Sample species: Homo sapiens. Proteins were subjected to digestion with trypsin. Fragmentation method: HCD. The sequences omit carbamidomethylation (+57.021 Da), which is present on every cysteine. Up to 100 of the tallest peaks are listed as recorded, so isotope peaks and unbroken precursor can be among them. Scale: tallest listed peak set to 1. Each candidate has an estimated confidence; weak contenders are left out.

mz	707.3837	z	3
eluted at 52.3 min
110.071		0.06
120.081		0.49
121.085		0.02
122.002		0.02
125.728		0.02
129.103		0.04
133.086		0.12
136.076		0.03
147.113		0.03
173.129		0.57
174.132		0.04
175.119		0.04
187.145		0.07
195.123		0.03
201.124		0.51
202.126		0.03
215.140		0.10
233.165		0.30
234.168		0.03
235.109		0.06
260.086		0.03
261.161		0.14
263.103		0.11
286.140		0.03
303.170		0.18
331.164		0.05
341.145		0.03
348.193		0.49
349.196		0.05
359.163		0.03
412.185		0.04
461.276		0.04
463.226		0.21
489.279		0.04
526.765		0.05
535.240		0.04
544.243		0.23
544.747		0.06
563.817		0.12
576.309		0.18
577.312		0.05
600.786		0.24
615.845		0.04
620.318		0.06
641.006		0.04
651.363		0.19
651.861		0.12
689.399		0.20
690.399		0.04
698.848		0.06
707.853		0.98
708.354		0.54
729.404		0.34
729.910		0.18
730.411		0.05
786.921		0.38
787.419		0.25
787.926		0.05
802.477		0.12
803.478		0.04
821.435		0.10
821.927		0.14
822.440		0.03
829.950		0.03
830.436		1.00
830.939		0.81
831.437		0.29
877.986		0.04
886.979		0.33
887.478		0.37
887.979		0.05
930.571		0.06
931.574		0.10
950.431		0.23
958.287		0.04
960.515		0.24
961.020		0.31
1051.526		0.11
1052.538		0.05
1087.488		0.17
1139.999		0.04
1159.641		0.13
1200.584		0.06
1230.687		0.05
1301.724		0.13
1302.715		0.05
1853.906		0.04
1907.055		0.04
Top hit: SLFLSN[Deamidated]GVAANDKLLLSSNR 0.99
Calculated mass: 2119.1273 Da
Precursor mass error: +0.9 ppm
Matched intensity: 67%
Bonds covered: 14 of 19
Protein match: Dual specificity protein phosphatase 21 (DUSP21, Q9H596)
Protein positions: 28-47
Species: Homo sapiens
Order not shown by the fragments: S1-L2, G7-V8, N11-D12, S17-N19
Ions assigned: 120.081 (imm(F)), 121.085 (imm(F) 13C), 173.129 (a2), 174.132 (a2 13C), 175.119 (y1), 201.124 (b2), 202.126 (b2 13C), 233.165 (internal-LF-28), 234.168 (internal-LF-28 13C), 260.086 (internal-SN[Deamidated]G), 261.161 (internal-LF), 348.193 (b3), 349.196 (b3 13C), 461.276 (b4), 463.226 (y4), 576.309 (y5), 577.312 (y5 13C), 615.845 (y11^2+), 651.363 (y12^2+), 651.861 (y12^2+ 13C), 689.399 (y6), 690.399 (y6 13C), 729.404 (y14^2+), 729.910 (y14^2+ 13C), 730.411 (y14^2+ 13C2), 786.921 (y15^2+), 787.419 (y15^2+ 13C), 787.926 (y15^2+ 13C2), 802.477 (y7), 803.478 (y7 13C), 821.435 (y16-18^2+), 821.927 (y16-17^2+), 830.436 (y16^2+), 830.939 (y16^2+ 13C), 831.437 (y16^2+ 13C2), 886.979 (y17^2+), 887.478 (y17^2+ 13C), 887.979 (y17^2+ 13C2), 930.571 (y8), 960.515 (y18^2+), 961.020 (y18^2+ 13C), 1159.641 (y10), 1230.687 (y11), 1301.724 (y12)